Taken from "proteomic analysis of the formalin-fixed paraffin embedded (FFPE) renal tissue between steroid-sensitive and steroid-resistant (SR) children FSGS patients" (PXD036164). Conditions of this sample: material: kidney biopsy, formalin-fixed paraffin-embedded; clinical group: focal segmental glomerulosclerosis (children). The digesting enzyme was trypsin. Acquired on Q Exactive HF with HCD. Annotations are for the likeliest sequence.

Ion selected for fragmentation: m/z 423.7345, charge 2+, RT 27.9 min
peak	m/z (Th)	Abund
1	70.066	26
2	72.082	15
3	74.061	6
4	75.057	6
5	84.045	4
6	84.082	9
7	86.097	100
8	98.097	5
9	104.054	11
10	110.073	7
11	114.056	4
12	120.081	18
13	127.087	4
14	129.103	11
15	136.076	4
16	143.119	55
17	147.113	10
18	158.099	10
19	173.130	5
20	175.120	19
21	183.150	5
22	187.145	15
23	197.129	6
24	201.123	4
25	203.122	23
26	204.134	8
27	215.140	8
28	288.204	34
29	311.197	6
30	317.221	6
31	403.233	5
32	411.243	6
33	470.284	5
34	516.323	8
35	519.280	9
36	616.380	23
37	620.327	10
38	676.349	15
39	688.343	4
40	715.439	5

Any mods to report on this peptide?
Yes, specifically acetylation on the N-terminus.

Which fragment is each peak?
y1 +K (147.113); y2 +G (204.134); y3 +L (317.221); y5 +SD (519.280); y6 +T (620.327); b1 +(ac)-A (114.056); y1-H2O (129.103); immonium T (74.061); immonium K-NH3 (84.082); immonium L/I (86.097)

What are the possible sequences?
(ac)-ALTSDLGK
Match confidence: 99%
Also possible: none close

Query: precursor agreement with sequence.
Computed m/z 423.7320, giving +5.9 ppm error.

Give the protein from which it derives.
Sulfotransferase 1C2 (SULT1C2, O00338), residues 2 to 9.

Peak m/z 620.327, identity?
m/z 620.327 is assigned as y6, that is, the last 6 residues (TSDLGK), charge 1+.

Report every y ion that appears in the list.
y1, y2, y3, y5 and y6.